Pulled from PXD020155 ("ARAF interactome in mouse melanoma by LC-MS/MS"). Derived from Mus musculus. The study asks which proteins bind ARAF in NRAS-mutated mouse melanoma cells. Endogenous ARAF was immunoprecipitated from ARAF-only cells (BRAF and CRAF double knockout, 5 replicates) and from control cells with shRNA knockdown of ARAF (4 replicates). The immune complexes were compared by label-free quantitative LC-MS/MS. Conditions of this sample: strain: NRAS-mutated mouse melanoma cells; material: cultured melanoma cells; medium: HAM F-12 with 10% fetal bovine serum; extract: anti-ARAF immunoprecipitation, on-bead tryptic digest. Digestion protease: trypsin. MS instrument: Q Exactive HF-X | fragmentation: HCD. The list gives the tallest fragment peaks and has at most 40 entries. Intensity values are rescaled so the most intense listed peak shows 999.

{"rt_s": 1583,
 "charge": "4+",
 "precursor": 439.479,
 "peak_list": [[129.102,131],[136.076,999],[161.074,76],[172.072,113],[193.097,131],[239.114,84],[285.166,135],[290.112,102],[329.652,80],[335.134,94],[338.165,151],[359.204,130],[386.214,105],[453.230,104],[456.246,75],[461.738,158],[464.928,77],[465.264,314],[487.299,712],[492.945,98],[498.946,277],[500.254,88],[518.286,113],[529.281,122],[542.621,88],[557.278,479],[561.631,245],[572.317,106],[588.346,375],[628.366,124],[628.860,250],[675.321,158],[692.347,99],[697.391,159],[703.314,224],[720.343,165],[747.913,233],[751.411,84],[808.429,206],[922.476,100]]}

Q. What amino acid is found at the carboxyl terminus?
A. Lysine, symbol K.

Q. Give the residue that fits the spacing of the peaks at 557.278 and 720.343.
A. Spacing 163.065 -> tyrosine (Y), residue mass 163.063.

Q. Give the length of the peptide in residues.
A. Its length is 15 residues.

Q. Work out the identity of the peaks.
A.
129.10: y1-H2O
136.08: immonium Y
172.07: NG internal
285.17: b2
335.13: NGY internal
386.21: b3
453.23: y8-NH3^2
461.74: y8^2
487.30: y4
500.25: b4
518.29: y9^2
529.28: a5
557.28: b5
588.35: y5
692.35: a6
703.31: b6-NH3
720.34: b6
751.41: y6
808.43: y7
922.48: y8

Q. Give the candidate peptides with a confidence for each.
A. RQTNGYLNGYTPSRK
Confidence: 99%